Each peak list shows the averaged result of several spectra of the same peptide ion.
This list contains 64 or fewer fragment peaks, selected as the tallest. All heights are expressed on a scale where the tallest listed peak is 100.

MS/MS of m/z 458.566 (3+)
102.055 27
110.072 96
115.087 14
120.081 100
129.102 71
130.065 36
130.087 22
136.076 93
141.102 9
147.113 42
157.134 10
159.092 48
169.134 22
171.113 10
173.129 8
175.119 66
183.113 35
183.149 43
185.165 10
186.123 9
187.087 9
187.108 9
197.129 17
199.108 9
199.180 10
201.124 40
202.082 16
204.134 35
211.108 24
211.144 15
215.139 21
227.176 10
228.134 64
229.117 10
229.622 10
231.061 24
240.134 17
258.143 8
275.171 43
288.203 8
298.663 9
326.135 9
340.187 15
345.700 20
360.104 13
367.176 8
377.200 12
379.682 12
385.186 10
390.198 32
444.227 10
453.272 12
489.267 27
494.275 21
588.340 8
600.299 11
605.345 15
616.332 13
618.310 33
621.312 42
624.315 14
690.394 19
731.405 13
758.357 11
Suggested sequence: PLELYHYPADR
Posterior probability: 0.99
Formula: C64H92N16O18; Source protein: Maltose/maltodextrin import ATP-binding protein MalK (malK, P68187); Location: 218-228; Taxon: Escherichia coli
Peak assignments: imm. H 110.072; imm. Y 136.076; y1+ 175.119; a2+ 183.149; imm. E 102.055; b2+ 211.144; b3+ 340.187; b5+ 616.332; y6++ 379.682; b6++ 377.200; b4+ 453.272; y6+ 758.357; y4++ 229.622; a5+ 588.340

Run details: organism=Escherichia coli. The technique used to fragment the peptides was HCD.